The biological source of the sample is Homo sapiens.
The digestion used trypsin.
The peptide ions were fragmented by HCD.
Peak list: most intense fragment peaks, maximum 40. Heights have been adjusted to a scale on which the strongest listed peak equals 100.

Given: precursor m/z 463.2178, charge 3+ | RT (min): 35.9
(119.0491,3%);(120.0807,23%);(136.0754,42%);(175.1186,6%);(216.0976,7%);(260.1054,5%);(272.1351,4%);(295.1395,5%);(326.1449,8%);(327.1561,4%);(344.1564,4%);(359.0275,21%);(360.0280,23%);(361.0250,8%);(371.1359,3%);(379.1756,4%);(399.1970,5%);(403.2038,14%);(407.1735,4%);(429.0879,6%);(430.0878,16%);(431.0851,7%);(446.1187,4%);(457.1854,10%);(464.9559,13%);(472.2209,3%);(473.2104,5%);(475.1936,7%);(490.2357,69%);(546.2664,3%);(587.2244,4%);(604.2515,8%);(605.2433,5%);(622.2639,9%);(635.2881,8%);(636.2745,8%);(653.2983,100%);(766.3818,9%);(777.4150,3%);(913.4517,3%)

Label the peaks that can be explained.
175.1186 (y1), 403.2038 (y3), 490.2357 (y4), 653.2983 (y5), 327.1561 (y5^2+), 766.3818 (y6), 913.4517 (y7), 216.0976 (b2), 344.1564 (b4), 475.1936 (b5), 622.2639 (b6), 272.1351 (y2-17), 472.2209 (y4-18), 473.2104 (y4-17), 635.2881 (y5-18), 636.2745 (y5-17), 326.1449 (b4-18), 457.1854 (b5-18), 604.2515 (b6-18), 605.2433 (b6-17), 260.1054 (int(AGM)), 407.1735 (int(AGMF)), 120.0807 (imm. F), 136.0754 (imm. Y)

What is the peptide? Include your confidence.
SQAGMFIYSNNR (99%)

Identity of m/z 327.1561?
The m/z 327.1561 peak is y5^2+, meaning the last 5 residues (YSNNR), charge 2+.

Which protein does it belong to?
MORC family CW-type zinc finger protein 1 (MORC1, Q86VD1), residues 364 to 375.